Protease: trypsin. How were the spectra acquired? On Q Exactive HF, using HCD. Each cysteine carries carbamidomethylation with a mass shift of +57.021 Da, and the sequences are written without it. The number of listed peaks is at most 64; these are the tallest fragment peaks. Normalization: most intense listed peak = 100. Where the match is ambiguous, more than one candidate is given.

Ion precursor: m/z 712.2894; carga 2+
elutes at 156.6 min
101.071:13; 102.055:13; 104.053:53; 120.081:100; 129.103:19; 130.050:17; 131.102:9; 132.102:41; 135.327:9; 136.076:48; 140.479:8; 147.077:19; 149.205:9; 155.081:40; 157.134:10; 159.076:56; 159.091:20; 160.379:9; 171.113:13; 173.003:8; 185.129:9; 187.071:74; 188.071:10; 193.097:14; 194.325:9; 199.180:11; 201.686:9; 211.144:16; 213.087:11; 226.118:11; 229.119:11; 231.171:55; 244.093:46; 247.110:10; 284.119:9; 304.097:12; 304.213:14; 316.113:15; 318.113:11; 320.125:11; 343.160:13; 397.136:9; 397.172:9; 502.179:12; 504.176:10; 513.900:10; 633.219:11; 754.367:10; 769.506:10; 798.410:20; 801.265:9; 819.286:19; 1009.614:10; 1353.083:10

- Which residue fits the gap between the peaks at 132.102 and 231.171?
  The step is 99.069; valine (V) has residue mass 99.068 and matches it.

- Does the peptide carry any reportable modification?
  No, nothing to report.

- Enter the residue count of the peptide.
  The peptide has 14 residues.

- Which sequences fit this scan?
  DAEDAMDAMDGAVL
P(correct): 99%
Other possibilities: none in contention

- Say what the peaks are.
  102.055 imm. E
104.053 imm. M
132.102 y1
159.076 a2
187.071 b2
231.171 y2
244.093 internal DGA
304.097 internal MDG
316.113 b3
318.113 internal DAM
343.160 internal DGAV
502.179 b5
633.219 b6
819.286 b8

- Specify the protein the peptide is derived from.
  Serine/arginine-rich splicing factor 2 (SRSF2, Q01130), residues 67 to 80.